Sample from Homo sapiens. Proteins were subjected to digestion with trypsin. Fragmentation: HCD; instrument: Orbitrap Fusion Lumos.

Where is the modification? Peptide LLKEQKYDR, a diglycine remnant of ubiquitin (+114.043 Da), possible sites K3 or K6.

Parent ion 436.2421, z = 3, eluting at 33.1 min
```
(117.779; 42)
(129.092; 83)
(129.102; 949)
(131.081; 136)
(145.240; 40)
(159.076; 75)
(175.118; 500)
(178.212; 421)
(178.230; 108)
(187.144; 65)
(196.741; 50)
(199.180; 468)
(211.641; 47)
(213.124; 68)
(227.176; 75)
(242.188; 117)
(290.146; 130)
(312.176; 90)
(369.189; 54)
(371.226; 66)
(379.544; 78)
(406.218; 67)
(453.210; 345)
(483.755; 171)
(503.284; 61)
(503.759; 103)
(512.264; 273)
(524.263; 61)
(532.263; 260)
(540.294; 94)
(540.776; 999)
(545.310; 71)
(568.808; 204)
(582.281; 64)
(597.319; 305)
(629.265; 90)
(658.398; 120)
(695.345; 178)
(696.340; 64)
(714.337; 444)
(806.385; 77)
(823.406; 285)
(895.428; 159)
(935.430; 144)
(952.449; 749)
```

The location is K6: LLKEQK[GG]YDR. What is seen for y4 at 695.345, y5 at 823.406 and y6 at 952.449 fits K6 and does not fit K3.

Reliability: confident, 99%
Annotation:
175.118  y1
199.180  a2
227.176  b2
242.188  internal LK
290.146  y2
453.210  y3
532.263  y7-NH3++
540.776  y7++
597.319  y8++
695.345  y4
806.385  y5-NH3
823.406  y5
935.430  y6-NH3
952.449  y6